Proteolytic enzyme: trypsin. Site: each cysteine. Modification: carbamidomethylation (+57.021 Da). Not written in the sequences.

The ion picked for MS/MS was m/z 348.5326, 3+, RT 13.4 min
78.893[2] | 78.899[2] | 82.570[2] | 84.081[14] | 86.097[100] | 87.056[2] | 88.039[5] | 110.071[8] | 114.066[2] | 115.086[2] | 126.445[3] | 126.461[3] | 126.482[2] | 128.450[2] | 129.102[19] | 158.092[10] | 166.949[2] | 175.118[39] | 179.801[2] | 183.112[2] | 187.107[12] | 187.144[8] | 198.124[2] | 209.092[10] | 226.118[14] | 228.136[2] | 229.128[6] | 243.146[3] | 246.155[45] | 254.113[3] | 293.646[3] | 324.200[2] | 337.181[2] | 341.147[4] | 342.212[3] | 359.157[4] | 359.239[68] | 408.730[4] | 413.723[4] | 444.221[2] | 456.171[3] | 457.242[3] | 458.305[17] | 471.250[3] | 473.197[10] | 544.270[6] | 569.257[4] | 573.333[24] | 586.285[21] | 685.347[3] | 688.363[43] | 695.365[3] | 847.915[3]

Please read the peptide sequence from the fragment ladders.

Precursor: m/z 348.5326; charge: 3+; neutral mass: 1042.576 Da.

y ladder as read from the C-terminus, with water plus a proton (19.018) as the base:
y1 175.118: +156.100 = R
y2 246.155: +71.037 = A
y3 359.239: +113.084 = L/I
y4 458.305: +99.066 = V
y5 573.333: +115.028 = D
y6 688.363: +115.030 = D
From the last y ion to the whole peptide (MH+): 355.22 = residues left unassigned

b series (read from the N-terminus; start 1.007, a proton):
b2 228.136: +227.129 = a gap (could be A + R, or L/I + N, or Q + V, in either order)
b4 471.250: +243.114 = a gap (could be D + K, or G + W, or R + S, in either order)
b5 586.285: +115.035 = D
b6 685.347: +99.062 = V
Last b -> MH+ - H2O (whole peptide): 340.23 = residues left unassigned

From b 228.136, y 688.363 and the neutral mass: 128.09 = K

Result: <gap 227.129>KDDVLAR, incomplete where a mass is shown. L stands for leucine or isoleucine, which have the same mass.

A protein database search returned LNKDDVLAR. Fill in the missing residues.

LN accounts for the 227.129 gap (calc. 227.127).
Total: 1042.577 Da calculated, 1042.576 Da from the precursor.

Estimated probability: 0.99
Identified fragments: y1 (175.118); y2 (246.155); y3 (359.239); y4 (458.305); y5 (573.333); y6 (688.363); y7++ (408.730); b2 (228.136); b4 (471.250); b5 (586.285); b5++ (293.646); b6 (685.347); y1-NH3 (158.092); y2-NH3 (229.128); y3-NH3 (342.212); y8-NH3++ (457.242); b5-NH3 (569.257); NK internal (243.146); KDD internal (359.157); NKDD internal (473.197); immonium K-NH3 (84.081); immonium L/I (86.097); immonium N (87.056); immonium D (88.039)